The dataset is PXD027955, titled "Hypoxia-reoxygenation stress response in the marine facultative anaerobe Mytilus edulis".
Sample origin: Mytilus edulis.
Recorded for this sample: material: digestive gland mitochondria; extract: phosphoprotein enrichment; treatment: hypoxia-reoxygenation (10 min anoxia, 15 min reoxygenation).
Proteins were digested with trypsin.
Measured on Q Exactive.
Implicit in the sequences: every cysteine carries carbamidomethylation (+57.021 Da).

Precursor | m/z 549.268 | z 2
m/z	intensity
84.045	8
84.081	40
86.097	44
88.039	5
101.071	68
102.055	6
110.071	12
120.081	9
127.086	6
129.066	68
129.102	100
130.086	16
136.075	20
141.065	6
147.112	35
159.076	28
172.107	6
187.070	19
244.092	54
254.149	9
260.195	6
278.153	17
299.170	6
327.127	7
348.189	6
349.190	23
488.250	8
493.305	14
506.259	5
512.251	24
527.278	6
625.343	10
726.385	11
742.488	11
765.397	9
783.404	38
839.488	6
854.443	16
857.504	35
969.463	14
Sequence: GADAGTLYAMK
Confidence in the match: very high, 99%
Alternatives: n/a
Molecular formula: C47H76N12O16S; Calculated mass: 1096.5223 Da; Explained intensity: 81%; Cleavages seen: 9 of 10; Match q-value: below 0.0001; From protein: non-specific serine/threonine protein kinase (MEDL_26216, A0A8S3RZG8); Location: 81-91; Protein's organism: Mytilus edulis; Precursor neutral mass: 1096.521 Da
Annotated peaks: immonium K-NH3 (84.081), immonium L/I (86.097), immonium D (88.039), a2 (101.071), b2 (129.066), y1-H2O (129.102), y1-NH3 (130.086), immonium Y (136.075), int(GT-H2O) (141.065), y1 (147.112), int(GT) (159.076), int(AD) (187.070), b3 (244.092), y2 (278.153), int(LYA) (348.189), y3 (349.190), y4 (512.251), y5 (625.343), y6 (726.385), y7-H2O (765.397), y7 (783.404), y8 (854.443), y9 (969.463)